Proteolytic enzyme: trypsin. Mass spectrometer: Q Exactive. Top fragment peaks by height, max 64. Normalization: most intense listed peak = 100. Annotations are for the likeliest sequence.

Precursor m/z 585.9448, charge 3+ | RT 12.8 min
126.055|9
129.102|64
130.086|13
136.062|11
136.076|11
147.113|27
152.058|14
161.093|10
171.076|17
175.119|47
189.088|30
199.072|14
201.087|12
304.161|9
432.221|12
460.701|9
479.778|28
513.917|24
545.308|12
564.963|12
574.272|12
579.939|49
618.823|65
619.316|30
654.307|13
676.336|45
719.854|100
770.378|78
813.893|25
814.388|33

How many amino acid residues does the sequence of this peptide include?
The peptide is 14 residues long.

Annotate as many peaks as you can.
175.119 (y1 +R) | 304.161 (y2 +E) | 432.221 (y3 +Q) | 545.308 (y4 +L) | 479.778 (y7(2+) +REK) | 618.823 (y9(2+) +YD) | 676.336 (y10(2+) +D) | 719.854 (y11(2+) +S) | 770.378 (y12(2+) +T) | 513.917 (y12(3+)) | 813.893 (y13(2+) +S) | 199.072 (b2-H2O) | 189.088 (a2) | 579.939 (p-H2O(3+)) | 136.076 (Y immonium) | 619.316 (y9(2+) 13C) | 814.388 (y13(2+) 13C)

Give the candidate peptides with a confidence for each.
#1 ESTSDYDREKLQER: 99%